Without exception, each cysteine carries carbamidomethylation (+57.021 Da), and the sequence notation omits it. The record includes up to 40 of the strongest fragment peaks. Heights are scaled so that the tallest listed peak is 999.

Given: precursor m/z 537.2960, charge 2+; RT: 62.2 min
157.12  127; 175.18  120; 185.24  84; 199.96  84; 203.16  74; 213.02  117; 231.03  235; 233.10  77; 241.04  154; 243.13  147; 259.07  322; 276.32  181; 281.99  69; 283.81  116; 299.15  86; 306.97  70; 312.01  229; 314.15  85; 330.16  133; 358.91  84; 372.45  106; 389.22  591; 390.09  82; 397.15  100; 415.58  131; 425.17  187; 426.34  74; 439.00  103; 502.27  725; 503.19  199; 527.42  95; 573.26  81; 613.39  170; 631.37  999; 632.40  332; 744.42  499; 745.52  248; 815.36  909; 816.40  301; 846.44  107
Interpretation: EEALEIITR (99%)
Modified residues: none; Chemical formula: C46H80N12O17; Explained intensity: 77%; Bond coverage: 6 of 8; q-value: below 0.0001; Neutral mass: 1072.577 Da
Assigned peaks:
- y1-H2O+, 157.12
- y1+, 175.18
- a2+, 231.03
- b2-H2O+, 241.04
- b2+, 259.07
- b3-H2O+, 312.01
- b3+, 330.16
- y3+, 389.22
- y3+ 13C, 390.09
- b4-H2O+, 425.17
- b4-H2O+ 13C, 426.34
- y4+, 502.27
- y4+ 13C, 503.19
- y5-H2O+, 613.39
- y5+, 631.37
- y5+ 13C, 632.40
- y6+, 744.42
- y6+ 13C, 745.52
- y7+, 815.36
- y7+ 13C, 816.40

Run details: Sample origin: Filifactor alocis. The study compares the whole proteomes of a Filifactor alocis reference strain and nine clinical oral isolates by label-free quantification, in triplicate cultures per strain. Strains carrying the RTX toxin gene ftxA are compared with strains lacking it. Sample conditions: material: cells; medium: fastidious anaerobe agar; time: 3 days; extract: tryptic digest (PreOmics iST). Proteins were proteolysed with trypsin. Instrument = Orbitrap Fusion; fragmentation = HCD. Fragments were measured at unit resolution, so match them within 0.5 m/z.